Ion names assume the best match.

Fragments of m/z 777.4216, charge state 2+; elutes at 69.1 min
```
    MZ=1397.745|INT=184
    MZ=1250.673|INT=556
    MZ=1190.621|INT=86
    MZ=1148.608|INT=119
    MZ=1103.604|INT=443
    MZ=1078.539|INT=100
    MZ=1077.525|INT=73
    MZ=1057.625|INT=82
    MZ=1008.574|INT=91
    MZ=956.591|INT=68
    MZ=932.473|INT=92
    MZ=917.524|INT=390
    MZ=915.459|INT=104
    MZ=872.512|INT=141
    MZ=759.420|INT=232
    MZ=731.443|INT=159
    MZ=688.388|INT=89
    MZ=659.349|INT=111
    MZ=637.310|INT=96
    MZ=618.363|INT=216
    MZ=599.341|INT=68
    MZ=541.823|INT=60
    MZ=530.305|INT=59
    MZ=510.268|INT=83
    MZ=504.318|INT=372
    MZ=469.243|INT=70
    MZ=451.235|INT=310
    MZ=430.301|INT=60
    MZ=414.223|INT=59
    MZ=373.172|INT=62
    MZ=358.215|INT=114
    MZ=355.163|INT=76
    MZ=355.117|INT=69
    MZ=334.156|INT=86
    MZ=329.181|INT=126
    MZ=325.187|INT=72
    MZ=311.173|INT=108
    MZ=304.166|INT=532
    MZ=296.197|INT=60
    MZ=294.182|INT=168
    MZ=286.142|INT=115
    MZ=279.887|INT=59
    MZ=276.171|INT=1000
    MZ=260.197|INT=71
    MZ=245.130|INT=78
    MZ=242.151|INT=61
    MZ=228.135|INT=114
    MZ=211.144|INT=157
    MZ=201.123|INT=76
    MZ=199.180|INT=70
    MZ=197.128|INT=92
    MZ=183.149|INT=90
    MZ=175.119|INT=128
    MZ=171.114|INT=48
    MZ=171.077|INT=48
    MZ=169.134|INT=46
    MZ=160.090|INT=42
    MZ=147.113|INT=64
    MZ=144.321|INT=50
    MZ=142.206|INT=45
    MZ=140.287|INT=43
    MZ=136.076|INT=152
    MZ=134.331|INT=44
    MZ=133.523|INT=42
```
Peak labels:
147.113	y1
294.182	y2
504.318	y4
618.363	y5
731.443	y6
917.524	y7
1103.604	y8
1250.673	y9
1397.745	y10
304.166	b2
451.235	b3
637.310	b4
276.171	a2
183.149	int. PL-CO
211.144	int. PL
228.135	int. LN
325.187	int. LNP
334.156	int. FW
358.215	int. PLF
Sequences that fit: {"[+57.0215]-VFFWWLNPLFK": "85%", "anything else": "15%"}
PTMs: carbamidomethylation on the N-terminus
Chemical formula: C83H108N16O14
Monoisotopic mass: 1552.8231 Da
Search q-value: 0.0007
Protein match: ATP-binding cassette sub-family C member 4 (ABCC4, O15439)
Position in protein: 22-32
Organism: Homo sapiens
Measured neutral mass: 1552.829 Da

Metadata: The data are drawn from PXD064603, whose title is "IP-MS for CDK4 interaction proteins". Sample source (organism): Homo sapiens. The sample: strain: HEK-293T; material: cells; genotype: Flag-CDK4 overexpression; treatment: anti-Flag immunoprecipitation; time: 48 h after transfection; extract: Flag M2-agarose pull-down, SDS-PAGE. The proteins underwent trypsin digestion. Data were collected with HCD fragmentation on Orbitrap Fusion Lumos.